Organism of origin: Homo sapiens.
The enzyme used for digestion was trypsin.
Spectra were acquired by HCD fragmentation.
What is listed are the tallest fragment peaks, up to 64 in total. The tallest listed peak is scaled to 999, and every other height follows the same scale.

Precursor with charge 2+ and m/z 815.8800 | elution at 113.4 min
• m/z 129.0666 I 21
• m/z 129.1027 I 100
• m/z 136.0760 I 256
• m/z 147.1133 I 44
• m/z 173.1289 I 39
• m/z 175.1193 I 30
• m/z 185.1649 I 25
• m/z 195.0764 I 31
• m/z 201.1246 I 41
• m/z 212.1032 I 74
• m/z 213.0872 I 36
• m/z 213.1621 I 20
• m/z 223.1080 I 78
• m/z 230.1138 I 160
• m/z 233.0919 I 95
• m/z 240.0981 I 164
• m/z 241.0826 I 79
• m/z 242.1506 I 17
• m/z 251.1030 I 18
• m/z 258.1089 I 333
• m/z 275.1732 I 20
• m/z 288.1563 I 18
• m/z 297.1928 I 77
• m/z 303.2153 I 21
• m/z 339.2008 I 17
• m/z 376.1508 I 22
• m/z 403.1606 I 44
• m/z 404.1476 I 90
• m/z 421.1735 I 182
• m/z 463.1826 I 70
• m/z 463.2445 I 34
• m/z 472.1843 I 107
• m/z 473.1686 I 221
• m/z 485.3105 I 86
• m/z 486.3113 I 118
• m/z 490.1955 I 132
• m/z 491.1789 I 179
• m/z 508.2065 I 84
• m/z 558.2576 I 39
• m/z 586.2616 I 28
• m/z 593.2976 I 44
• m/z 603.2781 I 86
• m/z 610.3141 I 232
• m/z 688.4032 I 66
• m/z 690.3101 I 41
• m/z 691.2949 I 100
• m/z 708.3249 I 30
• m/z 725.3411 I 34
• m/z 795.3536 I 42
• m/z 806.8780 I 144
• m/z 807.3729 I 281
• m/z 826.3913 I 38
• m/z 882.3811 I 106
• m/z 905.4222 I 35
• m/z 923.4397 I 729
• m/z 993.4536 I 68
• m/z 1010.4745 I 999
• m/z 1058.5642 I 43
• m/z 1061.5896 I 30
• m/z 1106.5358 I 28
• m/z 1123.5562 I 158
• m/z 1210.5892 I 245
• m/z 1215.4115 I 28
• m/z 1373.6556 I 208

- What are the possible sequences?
  QEYSISPTDFC(cam)RK
How sure: 0.99
Alternative assignments: none close

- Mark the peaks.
  147.1133	y1 +K
303.2153	y2 +R
463.2445	y3 +C(cam)
610.3141	y4 +F
725.3411	y5 +D
826.3913	y6 +T
923.4397	y7 +P
1010.4745	y8 +S
1123.5562	y9 +I
1210.5892	y10 +S
1373.6556	y11 +Y
258.1089	b2 +QE
421.1735	b3 +Y
508.2065	b4 +S
708.3249	b6 +IS
129.1027	y1-H2O
905.4222	y7-H2O
993.4536	y8-NH3
1106.5358	y9-NH3
240.0981	b2-H2O
241.0826	b2-NH3
403.1606	b3-H2O
404.1476	b3-NH3
490.1955	b4-H2O
491.1789	b4-NH3
603.2781	b5-H2O
690.3101	b6-H2O
691.2949	b6-NH3
230.1138	a2
806.8780	parent-H2O 2+
807.3729	parent-NH3 2+
173.1289	internal-SI-CO
201.1246	internal-SI
223.1080	internal-YS-CO
233.0919	internal-YS-H2O
251.1030	internal-YS
288.1563	internal-SIS
136.0760	imm Y

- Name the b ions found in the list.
  b2, b3, b4 and b6.

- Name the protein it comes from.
  Mitochondrial Rho GTPase 1 (RHOT1, Q8IXI2), residues 536 to 548.